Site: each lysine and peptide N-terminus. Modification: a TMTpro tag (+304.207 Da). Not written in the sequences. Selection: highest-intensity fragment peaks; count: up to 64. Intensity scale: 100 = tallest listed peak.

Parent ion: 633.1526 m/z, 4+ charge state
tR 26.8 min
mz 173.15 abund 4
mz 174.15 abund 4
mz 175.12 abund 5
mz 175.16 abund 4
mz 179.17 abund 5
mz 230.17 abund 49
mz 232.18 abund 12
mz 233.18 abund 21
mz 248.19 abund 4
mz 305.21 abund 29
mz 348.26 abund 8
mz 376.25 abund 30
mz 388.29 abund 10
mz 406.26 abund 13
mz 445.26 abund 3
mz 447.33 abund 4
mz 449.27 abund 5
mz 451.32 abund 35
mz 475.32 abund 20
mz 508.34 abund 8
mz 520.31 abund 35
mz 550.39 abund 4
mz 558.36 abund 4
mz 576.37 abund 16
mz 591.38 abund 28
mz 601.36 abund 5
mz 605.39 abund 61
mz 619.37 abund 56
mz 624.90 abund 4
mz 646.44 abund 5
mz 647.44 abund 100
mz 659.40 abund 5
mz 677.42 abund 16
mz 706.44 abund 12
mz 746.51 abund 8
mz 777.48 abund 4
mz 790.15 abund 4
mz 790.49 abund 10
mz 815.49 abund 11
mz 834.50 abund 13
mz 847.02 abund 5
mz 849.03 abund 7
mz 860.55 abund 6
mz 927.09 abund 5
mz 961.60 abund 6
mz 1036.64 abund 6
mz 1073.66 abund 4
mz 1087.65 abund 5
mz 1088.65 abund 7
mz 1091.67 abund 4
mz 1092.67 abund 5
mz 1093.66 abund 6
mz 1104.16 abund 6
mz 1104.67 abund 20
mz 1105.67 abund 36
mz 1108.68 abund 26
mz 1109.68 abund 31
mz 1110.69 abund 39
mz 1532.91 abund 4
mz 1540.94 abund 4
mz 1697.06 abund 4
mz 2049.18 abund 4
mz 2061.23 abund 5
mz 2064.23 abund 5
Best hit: AVTTPGKKGATPGK - 99%
Modified residues: only the fixed ones; Elemental formula: C89[13C]28H201N21[15N]8O30; Calculated monoisotopic mass: 2528.5796 Da; Error: +0.7 ppm; Intensity explained: 30%; Backbone bonds with an ion: 10 of 13; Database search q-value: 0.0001; Protein's organism: Homo sapiens; Neutral mass: 2528.581 Da
Ion assignments: 305.21 [cleaved tag] | 348.26 [a1] | 376.25 [b1] | 447.33 [a2] | 451.32 [y1] | 475.32 [b2] | 508.34 [y2] | 558.36 [b3-H2O] | 576.37 [b3] | 605.39 [y3] | 624.90 [y7-H2O^2] | 659.40 [b4-H2O] | 677.42 [b4] | 706.44 [y4] | 777.48 [y5] | 834.50 [y6] | 927.09 [y10^2]

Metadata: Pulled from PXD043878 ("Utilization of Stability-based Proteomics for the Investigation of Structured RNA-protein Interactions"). Species: Homo sapiens. Conditions of this sample: strain: LNCaP; material: nuclear lysate. The proteins underwent trypsin digestion. Instrument: Orbitrap Exploris 480, HCD.